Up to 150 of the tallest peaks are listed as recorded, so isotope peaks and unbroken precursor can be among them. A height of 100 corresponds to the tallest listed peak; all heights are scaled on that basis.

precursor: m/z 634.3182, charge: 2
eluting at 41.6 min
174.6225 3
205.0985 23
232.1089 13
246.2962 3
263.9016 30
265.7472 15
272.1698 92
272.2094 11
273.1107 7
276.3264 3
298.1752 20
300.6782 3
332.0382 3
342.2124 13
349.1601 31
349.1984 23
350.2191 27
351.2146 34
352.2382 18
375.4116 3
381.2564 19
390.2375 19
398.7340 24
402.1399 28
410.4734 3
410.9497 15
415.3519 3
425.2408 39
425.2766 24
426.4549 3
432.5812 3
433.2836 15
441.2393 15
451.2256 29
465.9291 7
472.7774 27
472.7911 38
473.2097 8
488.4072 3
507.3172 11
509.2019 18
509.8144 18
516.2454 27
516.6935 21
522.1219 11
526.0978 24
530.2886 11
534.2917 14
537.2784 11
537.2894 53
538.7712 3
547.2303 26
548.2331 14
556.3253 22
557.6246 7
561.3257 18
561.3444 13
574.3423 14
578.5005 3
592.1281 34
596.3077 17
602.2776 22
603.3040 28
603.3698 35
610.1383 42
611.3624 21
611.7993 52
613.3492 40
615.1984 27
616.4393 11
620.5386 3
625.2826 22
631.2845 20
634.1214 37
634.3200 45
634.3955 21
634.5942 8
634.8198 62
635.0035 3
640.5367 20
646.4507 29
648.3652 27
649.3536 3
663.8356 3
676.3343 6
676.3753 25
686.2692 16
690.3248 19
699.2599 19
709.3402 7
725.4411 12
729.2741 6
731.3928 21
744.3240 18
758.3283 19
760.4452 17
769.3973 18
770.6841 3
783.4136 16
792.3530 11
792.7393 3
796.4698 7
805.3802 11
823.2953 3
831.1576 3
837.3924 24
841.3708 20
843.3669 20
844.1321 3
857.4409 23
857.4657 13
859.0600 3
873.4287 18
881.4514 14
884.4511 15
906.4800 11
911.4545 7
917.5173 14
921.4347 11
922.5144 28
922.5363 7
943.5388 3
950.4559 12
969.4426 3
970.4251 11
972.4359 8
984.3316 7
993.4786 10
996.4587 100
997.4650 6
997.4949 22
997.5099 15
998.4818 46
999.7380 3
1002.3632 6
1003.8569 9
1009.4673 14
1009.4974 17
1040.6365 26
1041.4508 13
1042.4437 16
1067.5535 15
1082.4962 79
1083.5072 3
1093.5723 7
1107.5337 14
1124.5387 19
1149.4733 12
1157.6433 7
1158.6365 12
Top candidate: (cam)-KLQFFC(cam)DPR
Posterior probability: 55%
Lower-ranked matches: K(cam)LQFFC(cam)DPR (30%); something else (15%)
Protein match: Acylglycerol kinase, mitochondrial (AGK, Q53H12); Location: 403-411
Interpreted peaks (best match): 272.17 (y_2+) | 547.23 (y_4+) | 841.37 (y_6+) | 969.44 (y_7+) | 1082.50 (y_8+) | 574.34 (b_4+) | 881.45 (b_6+) | 996.46 (b_7+) | 556.33 (b_4-H2O+) | 634.32 (parent++) | 548.23 (y_4+ 13C) | 634.82 (parent++ 13C) | 997.47 (b_7+ 13C) | 1083.51 (y_8+ 13C)

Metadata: Source species: Homo sapiens. Recorded for this sample: strain: FreeStyle 293-F; material: cells; treatment: biotinylated GCGR agonist; dose: 1 µM; time: 10 min. Peptides were produced with trypsin as the protease.